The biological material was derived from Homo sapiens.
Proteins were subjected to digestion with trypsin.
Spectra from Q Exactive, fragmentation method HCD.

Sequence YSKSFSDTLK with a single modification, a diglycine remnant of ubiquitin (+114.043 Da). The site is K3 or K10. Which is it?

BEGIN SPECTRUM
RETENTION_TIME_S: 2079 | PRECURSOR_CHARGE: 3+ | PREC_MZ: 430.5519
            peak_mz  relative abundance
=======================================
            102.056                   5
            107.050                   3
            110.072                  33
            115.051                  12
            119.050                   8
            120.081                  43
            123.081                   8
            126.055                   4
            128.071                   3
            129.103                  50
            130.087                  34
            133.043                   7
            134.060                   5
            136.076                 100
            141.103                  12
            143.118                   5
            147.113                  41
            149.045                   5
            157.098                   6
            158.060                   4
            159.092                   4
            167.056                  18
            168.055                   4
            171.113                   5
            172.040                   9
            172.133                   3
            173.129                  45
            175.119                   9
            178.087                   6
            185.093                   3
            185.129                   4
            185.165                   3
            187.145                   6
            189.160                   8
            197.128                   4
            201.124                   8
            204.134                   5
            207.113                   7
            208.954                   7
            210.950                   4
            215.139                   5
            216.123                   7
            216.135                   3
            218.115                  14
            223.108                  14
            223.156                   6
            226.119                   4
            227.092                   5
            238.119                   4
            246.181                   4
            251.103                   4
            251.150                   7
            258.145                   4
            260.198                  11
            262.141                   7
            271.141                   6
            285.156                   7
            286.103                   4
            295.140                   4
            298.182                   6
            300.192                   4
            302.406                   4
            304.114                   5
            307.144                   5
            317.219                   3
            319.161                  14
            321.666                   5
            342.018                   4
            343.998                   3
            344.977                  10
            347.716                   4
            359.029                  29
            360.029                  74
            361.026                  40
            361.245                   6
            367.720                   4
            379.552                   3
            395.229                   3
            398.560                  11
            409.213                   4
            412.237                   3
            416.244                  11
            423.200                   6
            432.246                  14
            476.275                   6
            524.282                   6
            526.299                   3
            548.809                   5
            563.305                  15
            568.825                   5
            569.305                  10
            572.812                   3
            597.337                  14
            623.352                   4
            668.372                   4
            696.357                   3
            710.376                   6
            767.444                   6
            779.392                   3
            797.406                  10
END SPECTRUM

The modified residue is K3: YSK[GG]SFSDTLK. Judged by y(1) at 147.113, y(2) at 260.198 and y(5) at 563.305, the fit is to K3 and not to K10.

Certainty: very high
Peak labels:
* 147.11 = y(1) +K
* 260.20 = y(2) +L
* 361.25 = y(3) +T
* 476.28 = y(4) +D
* 563.31 = y(5) +S
* 710.38 = y(6) +F
* 797.41 = y(7) +S
* 251.10 = b(2) +YS
* 129.10 = y(1)-H2O
* 130.09 = y(1)-NH3
* 779.39 = y(7)-H2O
* 238.12 = b(3)-H2O^2
* 223.11 = a(2)
* 286.10 = SDT-H2O internal
* 304.11 = SDT internal
* 120.08 = imm. F
* 136.08 = imm. Y